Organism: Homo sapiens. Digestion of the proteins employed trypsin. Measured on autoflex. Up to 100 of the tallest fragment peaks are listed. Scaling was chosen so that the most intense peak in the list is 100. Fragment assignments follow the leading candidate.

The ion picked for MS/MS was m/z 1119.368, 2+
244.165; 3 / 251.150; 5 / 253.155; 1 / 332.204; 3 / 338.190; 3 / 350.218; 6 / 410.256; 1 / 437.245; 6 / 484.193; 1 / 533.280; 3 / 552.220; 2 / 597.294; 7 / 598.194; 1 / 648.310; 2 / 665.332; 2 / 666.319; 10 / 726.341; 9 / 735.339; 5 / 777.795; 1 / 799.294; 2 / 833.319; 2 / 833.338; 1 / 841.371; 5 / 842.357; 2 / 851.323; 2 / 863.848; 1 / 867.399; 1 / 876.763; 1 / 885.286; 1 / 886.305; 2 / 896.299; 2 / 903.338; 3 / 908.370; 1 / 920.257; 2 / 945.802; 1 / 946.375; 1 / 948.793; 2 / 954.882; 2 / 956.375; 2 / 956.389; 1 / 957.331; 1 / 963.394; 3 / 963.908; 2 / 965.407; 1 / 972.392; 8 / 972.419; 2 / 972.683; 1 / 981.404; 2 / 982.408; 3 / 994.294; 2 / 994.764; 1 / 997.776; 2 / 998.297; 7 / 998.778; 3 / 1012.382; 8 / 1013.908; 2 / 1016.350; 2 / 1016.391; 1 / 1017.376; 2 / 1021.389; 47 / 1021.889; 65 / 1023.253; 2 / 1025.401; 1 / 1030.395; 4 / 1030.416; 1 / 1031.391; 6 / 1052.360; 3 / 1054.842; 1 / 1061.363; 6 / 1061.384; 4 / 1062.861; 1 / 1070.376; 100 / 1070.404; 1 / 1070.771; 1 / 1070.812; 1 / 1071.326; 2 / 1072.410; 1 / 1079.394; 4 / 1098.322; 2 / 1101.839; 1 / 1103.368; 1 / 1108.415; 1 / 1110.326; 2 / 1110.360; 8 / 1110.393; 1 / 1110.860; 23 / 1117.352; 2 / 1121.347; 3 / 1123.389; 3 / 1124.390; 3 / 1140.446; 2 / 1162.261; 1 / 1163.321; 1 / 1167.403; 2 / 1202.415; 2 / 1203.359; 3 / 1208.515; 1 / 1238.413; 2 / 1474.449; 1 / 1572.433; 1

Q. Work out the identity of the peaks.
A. 244.165 -> y2 +PK | 597.294 -> y5 +SHE | 726.341 -> y6 +E | 841.371 -> y7 +D | 956.389 -> y8 +D | 1123.389 -> y9 +S[Phospho] | 1238.413 -> y10 +D | 1572.433 -> y12 +S[Phospho]S[Phospho] | 994.294 -> y16(2+) | 251.150 -> b2 +HI | 350.218 -> b3 +V | 437.245 -> b4 +S | 666.319 -> b6 +ND | 833.319 -> b7 +S[Phospho] | 997.776 -> b16(2+) | 1025.401 -> y9-H3PO4 | 1140.446 -> y10-H3PO4 | 1474.449 -> y12-H3PO4 | 332.204 -> b3-H2O | 533.280 -> b5-H2O | 648.310 -> b6-H2O | 735.339 -> b7-H3PO4 | 1017.376 -> b9-H3PO4 | 1098.322 -> b9-NH3 | 948.793 -> b16-H3PO4(2+) | 1070.376 -> precursor-H3PO4(2+) | 1110.360 -> precursor-H2O(2+) | 1110.860 -> precursor-NH3(2+) | 1124.390 -> y9+i

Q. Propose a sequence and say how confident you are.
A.
* HIVSNDS[Phospho]S[Phospho]DS[Phospho]DDESHEPK: 0.99

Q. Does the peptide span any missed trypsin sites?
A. No site was missed.

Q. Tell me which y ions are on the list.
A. y2, y5, y6, y7, y8, y9, y10, y12 and y16.